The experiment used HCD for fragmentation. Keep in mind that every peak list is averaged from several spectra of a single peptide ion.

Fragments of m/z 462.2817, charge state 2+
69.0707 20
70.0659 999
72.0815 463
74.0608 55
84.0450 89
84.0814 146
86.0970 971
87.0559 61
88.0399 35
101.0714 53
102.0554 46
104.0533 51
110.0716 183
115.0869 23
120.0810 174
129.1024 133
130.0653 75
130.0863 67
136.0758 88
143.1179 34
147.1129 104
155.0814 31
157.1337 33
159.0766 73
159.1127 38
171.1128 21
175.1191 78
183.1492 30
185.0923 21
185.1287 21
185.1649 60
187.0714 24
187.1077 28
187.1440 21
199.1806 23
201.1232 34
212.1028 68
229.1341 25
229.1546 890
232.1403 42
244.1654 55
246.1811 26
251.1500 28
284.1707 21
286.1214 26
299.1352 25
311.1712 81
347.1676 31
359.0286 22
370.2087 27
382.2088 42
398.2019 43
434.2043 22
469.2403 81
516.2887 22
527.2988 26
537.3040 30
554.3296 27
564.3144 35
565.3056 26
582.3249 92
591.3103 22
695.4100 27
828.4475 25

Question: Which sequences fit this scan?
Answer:
1. SPNVALLPL (confident)

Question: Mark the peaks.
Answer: 70.0659 (imm. P); 72.0815 (imm. V); 86.0970 (imm. L/I); 87.0559 (imm. N); 143.1179 (int VA-CO); 157.1337 (int AL-CO); 171.1128 (int VA); 185.0923 (b2); 185.1287 (int AL); 212.1028 (int PN); 229.1546 (y2); 299.1352 (b3); 311.1712 (int PNV); 370.2087 (a4); 382.2088 (int PNVA); 398.2019 (b4); 469.2403 (b5); 554.3296 (a6); 564.3144 (b6-H2O); 582.3249 (b6); 695.4100 (b7)

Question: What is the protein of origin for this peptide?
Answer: Ribonucleoside-diphosphate reductase 1 subunit beta (nrdB, P69924), residues 91 to 99.

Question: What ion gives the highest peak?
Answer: m/z 70.0659 is imm. P: the immonium ion of proline.

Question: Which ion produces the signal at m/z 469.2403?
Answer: Peak m/z 469.2403 -> b5: the first 5 residues (SPNVA), charge 1+.

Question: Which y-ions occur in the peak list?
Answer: y2.